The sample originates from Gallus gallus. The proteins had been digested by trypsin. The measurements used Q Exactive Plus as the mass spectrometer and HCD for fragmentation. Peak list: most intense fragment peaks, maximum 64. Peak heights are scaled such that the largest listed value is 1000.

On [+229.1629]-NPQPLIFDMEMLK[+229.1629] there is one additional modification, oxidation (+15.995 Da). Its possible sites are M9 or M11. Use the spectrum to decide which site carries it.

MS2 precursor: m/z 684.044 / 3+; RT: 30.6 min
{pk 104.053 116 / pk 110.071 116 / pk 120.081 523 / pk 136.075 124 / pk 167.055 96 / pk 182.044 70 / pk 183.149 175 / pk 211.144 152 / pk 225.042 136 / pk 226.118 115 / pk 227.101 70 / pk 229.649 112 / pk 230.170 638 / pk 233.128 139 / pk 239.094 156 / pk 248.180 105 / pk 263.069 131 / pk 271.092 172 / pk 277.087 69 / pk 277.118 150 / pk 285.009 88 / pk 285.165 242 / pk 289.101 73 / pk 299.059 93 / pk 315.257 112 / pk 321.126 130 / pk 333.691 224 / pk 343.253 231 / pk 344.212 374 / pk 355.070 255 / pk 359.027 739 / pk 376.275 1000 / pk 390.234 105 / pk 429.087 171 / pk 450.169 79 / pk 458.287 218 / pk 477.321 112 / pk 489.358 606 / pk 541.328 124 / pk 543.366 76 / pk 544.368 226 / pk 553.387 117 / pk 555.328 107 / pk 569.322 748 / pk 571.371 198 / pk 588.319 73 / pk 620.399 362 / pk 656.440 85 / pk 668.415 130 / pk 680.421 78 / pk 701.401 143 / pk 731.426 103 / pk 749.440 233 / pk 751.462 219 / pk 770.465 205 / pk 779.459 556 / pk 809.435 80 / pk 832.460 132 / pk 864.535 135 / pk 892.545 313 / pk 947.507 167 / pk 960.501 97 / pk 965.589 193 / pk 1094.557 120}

The site that agrees with y3 at 620.399 and y4 at 749.440 is M9 and not M11. Assigned site M9: [+229.1629]-NPQPLIFDM[+15.9949]EMLK[+229.1629].

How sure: firm
Peak identities:
imm M	104.053
imm F	120.081
cleaved tag	230.170
b1	344.212
y1	376.275
y2	489.358
a3	541.328
b3	569.322
y3	620.399
y4-H2O	731.426
y4	749.440
a5	751.462
b5	779.459
b6	892.545
y6-CH4SO	947.507